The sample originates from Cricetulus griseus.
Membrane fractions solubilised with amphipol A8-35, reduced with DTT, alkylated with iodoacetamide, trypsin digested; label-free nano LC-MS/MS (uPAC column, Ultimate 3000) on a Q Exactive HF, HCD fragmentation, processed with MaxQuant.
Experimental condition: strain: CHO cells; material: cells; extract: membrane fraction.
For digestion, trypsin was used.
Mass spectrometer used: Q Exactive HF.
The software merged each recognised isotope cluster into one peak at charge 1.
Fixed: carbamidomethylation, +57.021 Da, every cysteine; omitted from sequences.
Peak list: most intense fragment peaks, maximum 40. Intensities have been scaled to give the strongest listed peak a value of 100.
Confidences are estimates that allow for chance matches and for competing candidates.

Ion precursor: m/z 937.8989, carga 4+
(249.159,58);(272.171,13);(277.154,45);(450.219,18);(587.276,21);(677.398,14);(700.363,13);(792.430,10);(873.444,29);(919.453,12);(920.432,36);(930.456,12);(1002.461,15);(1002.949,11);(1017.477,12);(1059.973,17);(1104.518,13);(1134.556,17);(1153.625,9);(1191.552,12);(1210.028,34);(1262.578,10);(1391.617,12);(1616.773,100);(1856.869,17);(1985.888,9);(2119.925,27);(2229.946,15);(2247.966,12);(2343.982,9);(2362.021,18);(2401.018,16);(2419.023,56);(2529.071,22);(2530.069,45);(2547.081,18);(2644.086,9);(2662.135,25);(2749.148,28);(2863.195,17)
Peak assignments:
y15: 1616.773
a2: 249.159
y22: 2419.023
y23-NH3: 2530.069
b2: 277.154
y22^2: 1210.028
y25: 2749.148
y24: 2662.135
y23-H2O: 2529.071
y5: 587.276
y21: 2362.021
y4: 450.219
y23: 2547.081
y17-H2O: 1856.869
y19^2: 1059.973
y26: 2863.195
y22-H2O: 2401.018
y18^2: 1002.461
y20-H2O: 2229.946
y10: 1104.518
y6: 700.363
y20: 2247.966
y13: 1391.617
y11: 1191.552
y9: 1017.477
y8: 930.456
y12: 1262.578
y21-H2O: 2343.982
y18-H2O: 1985.888
y24-H2O: 2644.086
Best match: IYYSEETNSDQGNEDEEEPKEASSSTELHSSEK
ID confidence: 99%
Other possibilities: nothing close
Chemical formula: C153H230N40O70
Calculated mass: 3747.5667 Da
Matched intensity: 80%
Bond coverage: 20 of 32
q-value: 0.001
Order not shown by the fragments: I1-Y2, Y3-T7, P19-K20, T26-E27, S30-K33